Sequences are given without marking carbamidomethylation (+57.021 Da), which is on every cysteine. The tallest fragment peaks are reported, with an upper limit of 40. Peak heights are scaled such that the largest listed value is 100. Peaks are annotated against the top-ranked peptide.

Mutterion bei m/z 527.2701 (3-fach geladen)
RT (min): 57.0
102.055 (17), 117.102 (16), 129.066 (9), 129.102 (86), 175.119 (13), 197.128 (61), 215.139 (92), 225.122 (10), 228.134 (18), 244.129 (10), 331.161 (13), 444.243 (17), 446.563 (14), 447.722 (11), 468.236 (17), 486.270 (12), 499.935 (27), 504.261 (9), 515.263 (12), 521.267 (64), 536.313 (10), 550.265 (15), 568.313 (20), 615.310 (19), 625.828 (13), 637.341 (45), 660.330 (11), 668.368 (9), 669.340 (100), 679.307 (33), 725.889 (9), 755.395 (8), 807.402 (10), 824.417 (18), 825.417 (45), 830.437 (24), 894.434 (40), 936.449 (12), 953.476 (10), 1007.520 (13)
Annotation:
| m/z | ion |
|---|---|
| 175.119 | y1 |
| 550.265 | y4 |
| 679.307 | y5 |
| 807.402 | y6 |
| 894.434 | y7 |
| 447.722 | y7++ |
| 1007.520 | y8 |
| 504.261 | y8++ |
| 568.313 | y9++ |
| 625.828 | y10++ |
| 669.340 | y11++ |
| 446.563 | y11+++ |
| 725.889 | y12++ |
| 486.270 | y4-CH4SO |
| 615.310 | y5-CH4SO |
| 830.437 | y7-CH4SO |
| 536.313 | y9-CH4SO++ |
| 637.341 | y11-CH4SO++ |
| 660.330 | y11-H2O++ |
| 225.122 | b2-H2O |
| 668.368 | b6-H2O |
| 755.395 | b7-H2O |
| 102.055 | a1 |
| 215.139 | a2 |
| 521.267 | p-H2O+++ |
| 244.129 | DK internal |
| 331.161 | SDK internal |
| 444.243 | ISDK internal |
Interpretation: EISDKISKEEM[+15.9949]VR (0.99)
PTMs: oxidation on M11
Formula: C65H114N18O25S
Theoretical neutral mass: 1578.7923 Da
Bond coverage: 10 of 12
From protein: Sister chromatid cohesion protein PDS5 homolog B (PDS5B, Q9NTI5)
Residues: 21-33
Taxon: Homo sapiens
Neutral mass: 1578.788 Da
Residues the ladder does not order: E10-V12

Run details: Organism of origin: Homo sapiens. Cleaved with trypsin. MS2 fragmentation method: HCD.